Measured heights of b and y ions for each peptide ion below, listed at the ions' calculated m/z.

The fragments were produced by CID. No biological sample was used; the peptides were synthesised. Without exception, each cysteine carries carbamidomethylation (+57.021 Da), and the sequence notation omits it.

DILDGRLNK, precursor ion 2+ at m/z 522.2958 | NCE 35
229.118 <3999> b2,
261.156 <500> y2,
294.185 <1700> y5 2+,
342.202 <800> b3,
351.698 <600> y6 2+,
374.240 <300> y3,
392.222 <200> b7 2+,
408.240 <10000> y7 2+,
449.243 <200> b8 2+,
457.229 <1100> b4,
464.782 <7202> y8 2+,
514.251 <6299> b5,
530.341 <200> y4,
587.362 <4900> y5,
670.352 <600> b6,
702.389 <6602> y6,
783.436 <800> b7,
815.473 <5898> y7,
897.479 <1801> b8

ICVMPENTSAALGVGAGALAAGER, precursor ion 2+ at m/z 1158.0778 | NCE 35
361.183 <300> y3,
373.190 <700> b3,
432.220 <500> y4,
503.257 <900> y5,
504.231 <700> b4,
616.341 <800> y6,
687.378 <500> y7,
730.326 <200> b6,
744.400 <2300> y8,
815.437 <1200> y9,
844.369 <200> b7,
872.458 <10000> y10,
906.466 <2000> y20 2+,
945.417 <300> b8,
971.527 <3000> y11,
1021.520 <500> y22 2+,
1028.548 <9199> y12,
1032.449 <200> b9,
1101.536 <100> y23 2+,
1103.486 <400> b10,
1141.632 <1600> y13,
1174.523 <700> b11,
1212.670 <3401> y14,
1283.707 <1500> y15,
1287.607 <1700> b12,
1344.629 <500> b13,
1370.739 <2200> y16,
1443.697 <2400> b14,
1471.786 <1100> y17,
1500.719 <300> b15,
1571.756 <600> b16,
1585.829 <700> y18,
1628.777 <100> b17,
1699.814 <300> b18,
1714.872 <200> y19,
1811.925 <5000> y20,
1812.898 <6099> b19,
1883.935 <300> b20,
1942.965 <400> y21,
1954.973 <300> b21

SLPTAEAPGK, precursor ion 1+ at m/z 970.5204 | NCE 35
301.187 <2400> y3,
372.224 <2700> y4,
399.224 <2100> b4,
470.261 <3201> b5,
501.267 <900> y5,
572.304 <900> y6,
599.304 <500> b6,
670.341 <2300> b7,
673.352 <100> y7,
767.393 <300> b8,
770.404 <10000> y8,
824.415 <300> b9,
883.488 <200> y9

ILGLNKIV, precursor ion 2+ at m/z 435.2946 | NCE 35
227.175 <3701> b2,
231.170 <300> y2,
284.197 <300> b3,
320.213 <200> b6 2+,
322.211 <100> y6 2+,
359.265 <100> y3,
376.755 <2900> b7 2+,
378.753 <400> y7 2+,
397.281 <1300> b4,
473.308 <900> y4,
586.392 <300> y5,
639.419 <1300> b6,
643.414 <10000> y6,
752.503 <5498> b7,
756.498 <600> y7

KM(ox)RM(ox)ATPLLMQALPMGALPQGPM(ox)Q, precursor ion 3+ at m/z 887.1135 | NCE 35
294.112 <200> y2,
376.183 <500> b6 2+,
391.165 <500> y3,
424.710 <100> b7 2+,
432.239 <600> b3,
448.186 <900> y4,
481.252 <300> b8 2+,
537.794 <500> b9 2+,
576.245 <200> y5,
579.274 <200> b4,
603.314 <600> b10 2+,
650.311 <100> b5,
667.343 <1000> b11 2+,
673.297 <4500> y6,
702.862 <1500> b12 2+,
751.359 <4700> b6,
759.404 <8501> b13 2+,
786.381 <1100> y7,
807.930 <600> b14 2+,
848.412 <1100> b7,
857.419 <1500> y8,
873.450 <900> b15 2+,
901.961 <200> b16 2+,
914.440 <400> y9,
937.480 <1000> b17 2+,
961.496 <500> b8,
994.022 <10000> b18 2+,
1042.548 <600> b19 2+,
1045.480 <600> y10,
1074.580 <800> b9,
1106.577 <4600> b20 2+,
1135.088 <2500> b21 2+,
1142.533 <5000> y11,
1183.614 <200> b22 2+,
1192.601 <200> y22 2+,
1205.620 <200> b10,
1255.617 <500> y12,
1257.132 <2200> b23 2+,
1266.119 <200> y23 2+,
1326.654 <400> y13,
1454.713 <200> y14,
1585.754 <200> y15

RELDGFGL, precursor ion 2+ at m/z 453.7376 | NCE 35
132.102 <500> y1,
189.123 <5000> y2,
286.151 <200> b2,
336.192 <700> y3,
359.680 <200> b6 2+,
388.190 <2000> b7 2+,
393.213 <600> y4,
399.235 <600> b3,
508.240 <500> y5,
514.262 <900> b4,
571.283 <900> b5,
621.324 <200> y6,
718.352 <10000> b6,
775.373 <5898> b7

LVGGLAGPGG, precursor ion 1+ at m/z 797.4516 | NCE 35
230.114 <800> y3,
287.135 <1400> y4,
327.203 <200> b4,
358.172 <2600> y5,
440.287 <900> b5,
471.256 <900> y6,
511.324 <6401> b6,
528.278 <800> y7,
568.345 <10000> b7,
585.299 <6099> y8,
665.398 <700> b8,
684.367 <400> y9,
722.420 <3701> b9